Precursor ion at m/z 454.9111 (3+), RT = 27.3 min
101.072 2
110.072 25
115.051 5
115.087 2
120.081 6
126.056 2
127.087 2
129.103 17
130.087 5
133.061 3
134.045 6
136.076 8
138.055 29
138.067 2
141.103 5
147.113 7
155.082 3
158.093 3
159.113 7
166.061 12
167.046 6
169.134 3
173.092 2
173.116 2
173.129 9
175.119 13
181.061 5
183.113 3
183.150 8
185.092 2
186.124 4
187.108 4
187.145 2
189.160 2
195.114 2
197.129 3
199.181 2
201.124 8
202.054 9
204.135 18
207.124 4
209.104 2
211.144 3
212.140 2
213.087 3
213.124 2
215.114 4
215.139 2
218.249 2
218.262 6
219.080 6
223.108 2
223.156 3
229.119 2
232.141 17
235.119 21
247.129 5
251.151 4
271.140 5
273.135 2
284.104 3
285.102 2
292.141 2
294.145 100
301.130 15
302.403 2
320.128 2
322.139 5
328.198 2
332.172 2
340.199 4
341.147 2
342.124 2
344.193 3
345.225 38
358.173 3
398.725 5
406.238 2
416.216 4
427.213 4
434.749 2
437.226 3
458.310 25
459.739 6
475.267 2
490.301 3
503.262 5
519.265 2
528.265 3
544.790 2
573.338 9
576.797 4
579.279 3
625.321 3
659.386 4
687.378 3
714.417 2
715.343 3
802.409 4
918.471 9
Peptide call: LPPHPK(+114.04)YPDGK
Chance of being right: 99%
Calculated mass: 1361.7092 Da
Backbone bonds with an ion: 8 of 10
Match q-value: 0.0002
Taxon: Homo sapiens
Order not fixed by the main ion series: P5-K6, P8-D9
Peak assignments: y1 (147.113) | y2 (204.135) | y4 (416.216) | y5 (579.279) | y7 (918.471) | y7(2+) (459.739) | y8(2+) (528.265) | y9(2+) (576.797) | y10(2+) (625.321) | b2 (211.144) | y1-H2O (129.103) | y1-NH3 (130.087) | y2-H2O (186.124) | y2-NH3 (187.108) | y8-H2O(2+) (519.265) | a2 (183.150) | imm H (110.072) | imm Y (136.076)

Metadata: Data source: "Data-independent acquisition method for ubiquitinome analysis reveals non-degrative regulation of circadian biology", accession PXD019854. The sample was taken from Homo sapiens. Sample conditions: strain: U2OS; material: cells; treatment: MG132 (proteasome inhibitor); dose: 10 µM; time: 4 h; medium: DMEM with 10% fetal bovine serum; extract: diGly (K-ε-GG) antibody enrichment; fraction: pool P1. The protein sample was treated with trypsin for digestion. Data were collected with HCD fragmentation on Q Exactive.